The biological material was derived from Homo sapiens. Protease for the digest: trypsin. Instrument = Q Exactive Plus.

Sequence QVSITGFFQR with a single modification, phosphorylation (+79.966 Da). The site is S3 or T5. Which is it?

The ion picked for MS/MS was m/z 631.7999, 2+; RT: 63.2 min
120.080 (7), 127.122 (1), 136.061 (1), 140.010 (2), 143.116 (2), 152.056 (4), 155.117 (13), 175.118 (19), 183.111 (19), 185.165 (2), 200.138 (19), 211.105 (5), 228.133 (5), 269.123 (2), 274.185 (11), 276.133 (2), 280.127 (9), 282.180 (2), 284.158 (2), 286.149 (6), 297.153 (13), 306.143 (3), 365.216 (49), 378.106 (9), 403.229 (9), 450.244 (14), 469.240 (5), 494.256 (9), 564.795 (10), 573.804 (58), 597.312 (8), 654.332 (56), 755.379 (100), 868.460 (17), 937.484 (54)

The site that agrees with y6 at 755.379 and y7 at 868.460 is S3 and not T5. The modification is on S3: QVS[Phospho]ITGFFQR.

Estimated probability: 0.99
Peak assignments:
m/z 120.08: F immonium
m/z 175.12: y1
m/z 200.14: a2
m/z 211.11: b2-NH3
m/z 228.13: b2
m/z 276.13: internal FQ
m/z 286.15: y2-NH3
m/z 297.15: b3-H3PO4
m/z 306.14: internal TGF
m/z 378.11: b3-NH3
m/z 450.24: y3
m/z 597.31: y4
m/z 654.33: y5
m/z 755.38: y6
m/z 868.46: y7
m/z 937.48: y8-H3PO4